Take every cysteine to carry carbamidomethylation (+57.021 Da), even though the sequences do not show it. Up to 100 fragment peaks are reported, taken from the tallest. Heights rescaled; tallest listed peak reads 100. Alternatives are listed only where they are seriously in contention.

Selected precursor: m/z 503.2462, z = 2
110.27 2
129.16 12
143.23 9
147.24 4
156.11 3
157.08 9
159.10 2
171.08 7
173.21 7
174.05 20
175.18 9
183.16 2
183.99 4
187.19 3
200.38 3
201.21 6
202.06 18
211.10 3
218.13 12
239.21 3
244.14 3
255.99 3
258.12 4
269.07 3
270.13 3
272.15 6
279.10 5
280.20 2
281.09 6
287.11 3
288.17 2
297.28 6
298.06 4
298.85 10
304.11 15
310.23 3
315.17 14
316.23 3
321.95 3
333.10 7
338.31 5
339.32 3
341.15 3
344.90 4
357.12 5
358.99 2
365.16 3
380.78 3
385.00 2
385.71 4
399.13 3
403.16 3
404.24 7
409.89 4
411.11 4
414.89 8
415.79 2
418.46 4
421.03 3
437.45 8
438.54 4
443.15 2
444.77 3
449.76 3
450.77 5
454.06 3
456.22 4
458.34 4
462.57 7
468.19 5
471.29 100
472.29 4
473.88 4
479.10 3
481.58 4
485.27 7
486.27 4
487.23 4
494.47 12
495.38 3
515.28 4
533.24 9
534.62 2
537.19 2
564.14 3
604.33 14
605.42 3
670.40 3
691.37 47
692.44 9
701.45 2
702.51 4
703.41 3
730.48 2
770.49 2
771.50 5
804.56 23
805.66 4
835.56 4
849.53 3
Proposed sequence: NSLSAEADAK [0.99]
PTMs: none
Calculated monoisotopic mass: 1004.4775 Da
Error: +0.4 ppm
Intensity explained: 33%
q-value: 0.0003
Protein: ATP synthase subunit b 2 (atpF2, A9VYW8)
Position in protein: 126-135
Organism: Methylorubrum extorquens
Order taken from the database: N1-S2, A9-K10
Ion assignments: 129.16 -> y1-H2O | 174.05 -> a2 | 202.06 -> b2 | 218.13 -> y2 | 315.17 -> b3 | 333.10 -> y3 | 404.24 -> y4 | 456.22 -> b5-NH3 | 494.47 -> prec-H2O++ | 515.28 -> y5-H2O | 533.24 -> y5 | 604.33 -> y6 | 605.42 -> y6 13C | 691.37 -> y7 | 692.44 -> y7 13C | 804.56 -> y8 | 805.66 -> y8 13C

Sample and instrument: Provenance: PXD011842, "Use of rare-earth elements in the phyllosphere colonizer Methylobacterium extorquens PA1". Species of origin: Methylorubrum extorquens PA1. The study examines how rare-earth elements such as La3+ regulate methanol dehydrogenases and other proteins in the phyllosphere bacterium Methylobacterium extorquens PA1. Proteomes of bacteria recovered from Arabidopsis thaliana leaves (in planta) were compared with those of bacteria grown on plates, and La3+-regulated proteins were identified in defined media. Recorded for this sample: strain: PA1; material: bacterial cells. Enzymatic digestion was performed using trypsin. For these measurements the instrument was Orbitrap Fusion and fragmentation was done by HCD. Fragment m/z values are accurate only to about 0.5.